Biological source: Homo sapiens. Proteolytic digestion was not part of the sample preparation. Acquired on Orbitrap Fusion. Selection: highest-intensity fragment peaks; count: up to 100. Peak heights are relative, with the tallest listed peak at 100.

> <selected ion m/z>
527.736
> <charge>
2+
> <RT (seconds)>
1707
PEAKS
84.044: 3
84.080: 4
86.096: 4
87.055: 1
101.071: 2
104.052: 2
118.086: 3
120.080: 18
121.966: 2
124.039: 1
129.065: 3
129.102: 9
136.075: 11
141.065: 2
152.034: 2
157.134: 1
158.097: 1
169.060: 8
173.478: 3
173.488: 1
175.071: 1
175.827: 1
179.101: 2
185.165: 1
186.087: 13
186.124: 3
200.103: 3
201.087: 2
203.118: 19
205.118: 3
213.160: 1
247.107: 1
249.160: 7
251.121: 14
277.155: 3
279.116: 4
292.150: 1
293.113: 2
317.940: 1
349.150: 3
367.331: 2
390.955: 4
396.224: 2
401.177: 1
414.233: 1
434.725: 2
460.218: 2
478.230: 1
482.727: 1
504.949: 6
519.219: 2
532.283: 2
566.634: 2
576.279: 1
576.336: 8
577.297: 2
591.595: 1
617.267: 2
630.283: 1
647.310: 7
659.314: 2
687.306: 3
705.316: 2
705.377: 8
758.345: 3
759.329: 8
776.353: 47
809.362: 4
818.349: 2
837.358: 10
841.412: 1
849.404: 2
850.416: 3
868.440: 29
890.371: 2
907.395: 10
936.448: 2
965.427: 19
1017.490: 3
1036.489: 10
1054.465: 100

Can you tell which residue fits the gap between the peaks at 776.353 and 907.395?
The gap is 131.042, which matches methionine (M), residue mass 131.040.

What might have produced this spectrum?
FMEDRSAQA, confident

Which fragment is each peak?
532.28 → y5
647.31 → y6
776.35 → y7
907.40 → y8
279.12 → b2
837.36 → b7
200.10 → y2-18
201.09 → y2-17
630.28 → y6-17
758.35 → y7-18
759.33 → y7-17
890.37 → y8-17
251.12 → a2
809.36 → a7
519.22 → precursor-17^2
1054.47 → precursor
401.18 → int EDR
84.04 → imm. E-18
101.07 → imm. Q
104.05 → imm. M
120.08 → imm. F
Likely also present: GQYEGKVSSV, charge 2, m/z 527.27; its peaks: y1 118.09, b2 186.09, y2 205.12, y3 292.15, b3 349.15, y6 576.34, y7 705.38, y8 868.44, b9 936.45